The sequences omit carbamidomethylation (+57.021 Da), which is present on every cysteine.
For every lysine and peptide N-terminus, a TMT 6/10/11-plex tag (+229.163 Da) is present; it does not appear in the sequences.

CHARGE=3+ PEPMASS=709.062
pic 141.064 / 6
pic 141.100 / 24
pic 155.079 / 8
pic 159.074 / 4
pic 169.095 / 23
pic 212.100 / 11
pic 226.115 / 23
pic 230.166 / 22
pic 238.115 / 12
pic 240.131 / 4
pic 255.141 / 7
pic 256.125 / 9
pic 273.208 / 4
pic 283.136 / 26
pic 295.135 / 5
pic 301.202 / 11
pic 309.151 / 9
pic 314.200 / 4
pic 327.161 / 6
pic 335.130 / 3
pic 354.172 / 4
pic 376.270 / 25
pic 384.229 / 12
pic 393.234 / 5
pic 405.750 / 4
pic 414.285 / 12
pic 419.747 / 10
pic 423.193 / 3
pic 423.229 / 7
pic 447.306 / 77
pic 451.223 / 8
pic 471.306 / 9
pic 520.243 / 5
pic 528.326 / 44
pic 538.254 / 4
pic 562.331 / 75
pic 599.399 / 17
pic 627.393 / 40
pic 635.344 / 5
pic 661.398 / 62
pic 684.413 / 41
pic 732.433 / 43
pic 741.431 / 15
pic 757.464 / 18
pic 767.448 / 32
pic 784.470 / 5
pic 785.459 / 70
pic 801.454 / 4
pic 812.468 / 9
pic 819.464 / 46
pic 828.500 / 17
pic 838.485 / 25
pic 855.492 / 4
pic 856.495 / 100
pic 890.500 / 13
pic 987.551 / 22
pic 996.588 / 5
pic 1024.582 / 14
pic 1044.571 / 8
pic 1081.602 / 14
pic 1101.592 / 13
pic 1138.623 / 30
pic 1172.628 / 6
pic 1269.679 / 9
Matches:
- ALGGVGTAPAGGPASAVDAK (confidence 99%)
Modified residues: only the fixed ones
Formula: C87[13C]8H159N23[15N]2O29
Bond coverage: 19 of 19
Taxon: Mus musculus
Order taken from the database: none
Peak assignments: 856.495: b(8); 447.306: y(2); 562.331: y(3); 785.459: b(7); 661.398: y(4); 819.464: y(6); 528.326: b(4); 732.433: y(5); 684.413: b(6); 627.393: b(5); 767.448: b(7)-H2O; 1138.623: b(12); 283.136: internal PAGG; 376.270: y(1); 838.485: b(8)-H2O; 141.100: internal AP-CO; 169.095: internal AP; 226.115: internal PAG; 230.166: whole tag; 987.551: y(8); 757.464: a(7); 828.500: a(8); 599.399: a(5); 1081.602: b(11); 1024.582: b(10); 890.500: y(7); 1101.592: y(10); 414.285: b(2); 238.115: internal PAS-H2O; 301.202: b(1); 212.100: internal GGP; 1269.679: y(12); 256.125: internal PAS; 471.306: b(3); 451.223: internal PAGGPA; 155.079: internal GP; 1044.571: y(9); 141.064: internal GT-H2O; 1172.628: y(11); 327.161: internal GTAP; 635.344: y(12)++; 996.588: a(10); 801.454: y(6)-H2O; 273.208: a(1); 159.074: internal GT; 240.131: internal APA

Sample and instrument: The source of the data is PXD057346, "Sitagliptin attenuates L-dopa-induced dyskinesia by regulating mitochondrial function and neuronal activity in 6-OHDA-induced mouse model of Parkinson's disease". Species of origin: Mus musculus. Recorded for this sample: run type: fraction series; material: striatum; mixed conditions: vehicle + L-dopa and sitagliptin + L-dopa; fraction: fraction 01. Enzymatic digestion was performed using trypsin. For these measurements the instrument was Orbitrap Exploris 240 and fragmentation was done by HCD.